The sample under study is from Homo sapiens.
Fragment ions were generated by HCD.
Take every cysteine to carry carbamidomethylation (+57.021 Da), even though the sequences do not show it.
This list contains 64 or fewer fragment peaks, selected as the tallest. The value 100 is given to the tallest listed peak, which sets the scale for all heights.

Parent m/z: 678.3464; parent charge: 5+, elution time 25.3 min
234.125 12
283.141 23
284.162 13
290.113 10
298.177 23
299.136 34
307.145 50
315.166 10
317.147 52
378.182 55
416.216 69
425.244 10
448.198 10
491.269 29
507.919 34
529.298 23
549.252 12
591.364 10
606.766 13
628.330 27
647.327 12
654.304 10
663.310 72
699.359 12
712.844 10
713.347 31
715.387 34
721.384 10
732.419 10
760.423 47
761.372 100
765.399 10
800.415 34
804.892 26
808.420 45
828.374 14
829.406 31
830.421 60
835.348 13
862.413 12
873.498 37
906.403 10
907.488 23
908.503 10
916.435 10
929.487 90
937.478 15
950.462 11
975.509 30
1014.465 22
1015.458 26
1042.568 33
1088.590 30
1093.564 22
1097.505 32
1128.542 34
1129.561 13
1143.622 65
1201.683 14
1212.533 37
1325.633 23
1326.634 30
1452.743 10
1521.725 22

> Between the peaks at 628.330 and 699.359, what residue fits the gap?
The spacing of 71.029 matches alanine (A), whose residue mass is 71.037.

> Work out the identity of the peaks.
y2 307.145
y3 378.182
y4 491.269
y5 628.330
y6 699.359
y7 800.415
y8 937.478
y9 1097.505
y9++ 549.252
y10 1212.533
y10++ 606.766
y11 1325.633
y11++ 663.310
y12++ 712.844
y13 1521.725
y13++ 761.372
y13+++ 507.919
y14++ 804.892
y17++ 950.462
b3 317.147
b4 416.216
b5 529.298
b21++ 1088.590
y2-NH3 290.113
y11-H2O++ 654.304
y16-NH3++ 906.403
b3-H2O 299.136
b11-NH3 1143.622
int PGQ 283.141
int SPV 284.162
int SQV 315.166
int PVID 425.244
y11 iso1 1326.634

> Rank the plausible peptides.
TSQVIILNHPGQISAGYSPVIDCHTAHIACK [99%]

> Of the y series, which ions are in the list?
y2, y3, y4, y5, y6, y7, y8, y9, y10, y11, y12, y13, y14 and y17.

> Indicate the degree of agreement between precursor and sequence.
Against the calculated m/z of 678.3445, the error is +2.7 ppm.

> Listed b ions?
b3, b4, b5 and b21.

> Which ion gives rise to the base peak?
Identity of m/z 761.372: y13++ - the last 13 residues (PVIDCHTAHIACK), charge 2+.